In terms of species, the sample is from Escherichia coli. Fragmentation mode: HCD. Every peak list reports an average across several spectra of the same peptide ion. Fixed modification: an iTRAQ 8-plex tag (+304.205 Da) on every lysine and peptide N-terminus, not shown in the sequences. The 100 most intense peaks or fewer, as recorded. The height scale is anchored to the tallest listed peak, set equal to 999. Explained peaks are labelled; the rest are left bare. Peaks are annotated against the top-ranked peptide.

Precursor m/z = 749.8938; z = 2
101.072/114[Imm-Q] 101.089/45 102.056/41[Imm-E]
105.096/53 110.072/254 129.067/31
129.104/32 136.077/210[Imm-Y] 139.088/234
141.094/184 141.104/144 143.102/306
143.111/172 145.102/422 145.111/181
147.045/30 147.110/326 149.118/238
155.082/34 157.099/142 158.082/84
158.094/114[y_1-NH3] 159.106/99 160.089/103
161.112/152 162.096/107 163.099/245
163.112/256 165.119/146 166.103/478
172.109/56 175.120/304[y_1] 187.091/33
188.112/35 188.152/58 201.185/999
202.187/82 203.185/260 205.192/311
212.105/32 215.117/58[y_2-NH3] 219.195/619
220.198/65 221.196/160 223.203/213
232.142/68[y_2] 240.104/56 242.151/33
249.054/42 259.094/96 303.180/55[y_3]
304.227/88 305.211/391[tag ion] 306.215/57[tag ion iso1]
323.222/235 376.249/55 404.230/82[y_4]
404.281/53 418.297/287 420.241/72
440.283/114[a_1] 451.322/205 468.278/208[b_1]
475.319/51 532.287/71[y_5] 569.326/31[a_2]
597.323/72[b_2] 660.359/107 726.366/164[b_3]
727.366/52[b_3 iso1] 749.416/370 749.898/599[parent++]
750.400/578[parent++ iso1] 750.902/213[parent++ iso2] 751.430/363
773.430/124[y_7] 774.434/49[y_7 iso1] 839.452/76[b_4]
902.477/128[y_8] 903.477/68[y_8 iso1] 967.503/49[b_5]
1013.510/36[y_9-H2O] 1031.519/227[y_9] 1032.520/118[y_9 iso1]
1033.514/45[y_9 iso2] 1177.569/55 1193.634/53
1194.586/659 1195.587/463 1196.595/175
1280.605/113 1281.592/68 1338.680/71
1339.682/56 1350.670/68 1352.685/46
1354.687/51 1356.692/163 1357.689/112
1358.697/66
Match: YEELQQTAGR
Estimated probability: 99%
Modifications: only the fixed ones
Formula: C57[13C]7H103N18[15N]O22
Explained intensity: 28%